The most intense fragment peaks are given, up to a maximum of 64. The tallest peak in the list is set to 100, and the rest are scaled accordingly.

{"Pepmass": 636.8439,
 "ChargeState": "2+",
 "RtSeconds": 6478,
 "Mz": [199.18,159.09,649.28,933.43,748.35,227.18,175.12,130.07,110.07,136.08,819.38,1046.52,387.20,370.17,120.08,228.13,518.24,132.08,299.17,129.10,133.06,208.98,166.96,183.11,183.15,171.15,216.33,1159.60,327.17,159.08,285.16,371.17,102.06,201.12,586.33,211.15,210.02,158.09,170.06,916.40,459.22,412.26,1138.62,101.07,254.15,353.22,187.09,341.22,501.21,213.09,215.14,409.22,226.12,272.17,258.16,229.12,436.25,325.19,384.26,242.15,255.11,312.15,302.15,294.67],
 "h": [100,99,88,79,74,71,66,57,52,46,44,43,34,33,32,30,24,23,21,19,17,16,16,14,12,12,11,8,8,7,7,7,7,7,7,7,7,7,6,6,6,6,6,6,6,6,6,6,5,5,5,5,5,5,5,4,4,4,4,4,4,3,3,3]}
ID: ILLNAVMMPDR (99%)
Chemical formula: C55H97N15O15S2; Calculated mass: 1271.6730 Da; Precursor mass error: +0.2 ppm; Explained intensity: 57%; Bond coverage: 9 of 10; Measured neutral mass: 1271.673 Da; Stretches of unproven order: P9-D10
Fragment assignments:
199.18 a2
649.28 y5
933.43 y8
748.35 y6
227.18 b2
175.12 y1
819.38 y7
1046.52 y9
387.20 y3
370.17 y3-NH3
228.13 int. LN
518.24 y4
299.17 int. LNA
1159.60 y10
285.16 int. NAV
158.09 y1-NH3
916.40 y8-NH3
412.26 int. LLNA
341.22 int. LLN
501.21 y4-NH3
213.09 int. PD
302.15 int. AVM

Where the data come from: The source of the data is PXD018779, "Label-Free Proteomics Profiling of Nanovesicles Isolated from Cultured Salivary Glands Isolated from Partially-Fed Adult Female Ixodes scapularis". Species of origin: Ixodes scapularis. Sample details: material: salivary gland extracellular vesicles; time: partially fed adult female, 24 hours ex vivo culture; medium: L15C300 vesicle-free medium; extract: sucrose gradient vesicle fraction. Digested with trypsin. Acquisition instrument: Q Exactive HF.